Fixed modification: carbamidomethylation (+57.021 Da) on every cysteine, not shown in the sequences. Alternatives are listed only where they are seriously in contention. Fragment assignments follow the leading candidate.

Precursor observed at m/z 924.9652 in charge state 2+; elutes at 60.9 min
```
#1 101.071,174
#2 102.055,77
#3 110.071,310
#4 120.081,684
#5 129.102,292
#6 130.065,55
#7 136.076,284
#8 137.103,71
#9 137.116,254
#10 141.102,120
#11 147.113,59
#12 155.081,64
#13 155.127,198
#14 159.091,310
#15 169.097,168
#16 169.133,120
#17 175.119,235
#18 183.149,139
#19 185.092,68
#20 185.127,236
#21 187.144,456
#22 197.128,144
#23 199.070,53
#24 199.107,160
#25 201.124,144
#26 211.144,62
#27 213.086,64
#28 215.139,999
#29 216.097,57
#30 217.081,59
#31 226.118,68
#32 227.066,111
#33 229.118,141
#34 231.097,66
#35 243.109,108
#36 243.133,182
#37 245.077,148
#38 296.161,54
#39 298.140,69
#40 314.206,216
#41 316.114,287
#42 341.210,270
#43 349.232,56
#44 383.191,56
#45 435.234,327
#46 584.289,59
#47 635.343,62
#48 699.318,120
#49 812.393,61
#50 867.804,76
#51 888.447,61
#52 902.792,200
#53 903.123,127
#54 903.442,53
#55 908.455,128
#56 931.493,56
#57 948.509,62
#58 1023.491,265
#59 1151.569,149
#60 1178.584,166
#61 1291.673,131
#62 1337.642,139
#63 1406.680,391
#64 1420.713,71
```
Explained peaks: 155.127 -> y1 +K(+8.01), 341.210 -> y2 +W, 584.289 -> y4 +QD, 699.318 -> y5 +D, 812.393 -> y6 +L, 948.509 -> y7 +K(+8.01), 1178.584 -> y9 +TE, 1291.673 -> y10 +L, 1420.713 -> y11 +E, 245.077 -> b2 +ED, 316.114 -> b3 +A, 137.116 -> y1-18, 931.493 -> y7-17, 227.066 -> b2-18, 102.055 -> a1, 217.081 -> a2, 101.071 -> Imm-Q, 159.091 -> Imm-W
Sequences that fit:
1. EDALELTEK(+8.01)LDQDWK(+8.01) - high, 99%
Molecular formula: C68[13C]12H125N15[15N]4O30; Backbone bonds with an ion: 11 of 14; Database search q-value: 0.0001; Protein: Nucleolar protein 14 (NOP14, P78316); Organism: Homo sapiens; Observed mass: 1847.916 Da

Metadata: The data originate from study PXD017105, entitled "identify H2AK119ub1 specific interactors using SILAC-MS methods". Derived from Homo sapiens. The study seeks nuclear proteins that bind specifically to nucleosomes carrying H2A lysine 119 monoubiquitination. Immobilised unmodified H2A or H2AK119ub1 mononucleosomes were incubated with SILAC light or heavy 293T nuclear extracts, and the pull-downs were combined and analysed in forward and label-swapped reverse experiments, each in duplicate. Peptides were generated by digestion with trypsin. Measured on Q Exactive (HCD).